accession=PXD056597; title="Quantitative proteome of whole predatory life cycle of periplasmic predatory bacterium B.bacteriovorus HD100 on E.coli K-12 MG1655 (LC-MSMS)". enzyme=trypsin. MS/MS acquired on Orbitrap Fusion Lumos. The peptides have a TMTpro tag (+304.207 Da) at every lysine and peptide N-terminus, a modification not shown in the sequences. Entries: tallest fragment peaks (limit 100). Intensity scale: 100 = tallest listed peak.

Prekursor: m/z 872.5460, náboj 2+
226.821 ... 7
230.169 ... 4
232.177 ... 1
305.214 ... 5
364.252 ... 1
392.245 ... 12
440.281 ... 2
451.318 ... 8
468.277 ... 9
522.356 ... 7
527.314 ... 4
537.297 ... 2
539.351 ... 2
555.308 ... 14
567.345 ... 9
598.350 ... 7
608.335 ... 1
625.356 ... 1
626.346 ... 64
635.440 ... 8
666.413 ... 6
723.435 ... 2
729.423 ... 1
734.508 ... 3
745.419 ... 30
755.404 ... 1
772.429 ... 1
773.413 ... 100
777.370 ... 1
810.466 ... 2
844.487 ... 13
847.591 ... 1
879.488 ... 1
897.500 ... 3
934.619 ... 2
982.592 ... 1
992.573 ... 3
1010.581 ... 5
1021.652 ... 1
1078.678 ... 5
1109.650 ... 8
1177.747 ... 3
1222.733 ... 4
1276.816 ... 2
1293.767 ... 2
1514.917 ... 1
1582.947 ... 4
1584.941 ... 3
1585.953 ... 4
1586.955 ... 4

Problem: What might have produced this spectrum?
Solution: {"YVVGSSLVLAK": "secure"}

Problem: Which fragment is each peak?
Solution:
- y1, 451.32
- y2, 522.36
- y3, 635.44
- y4, 734.51
- y5, 847.59
- y6, 934.62
- y7, 1021.65
- y8, 1078.68
- y9, 1177.75
- y10, 1276.82
- b1, 468.28
- b2, 567.35
- b3, 666.41
- b4, 723.44
- b5, 810.47
- b6, 897.50
- b7, 1010.58
- b8, 1109.65
- b9, 1222.73
- b10, 1293.77
- b6-H2O, 879.49
- b7-H2O, 992.57
- a1, 440.28
- a2, 539.35
- a7, 982.59
- cleaved tag, 305.21

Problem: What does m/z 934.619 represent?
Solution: The annotation at m/z 934.619 is y6, which stands for the last 6 residues (SLVLAK), charge 1+.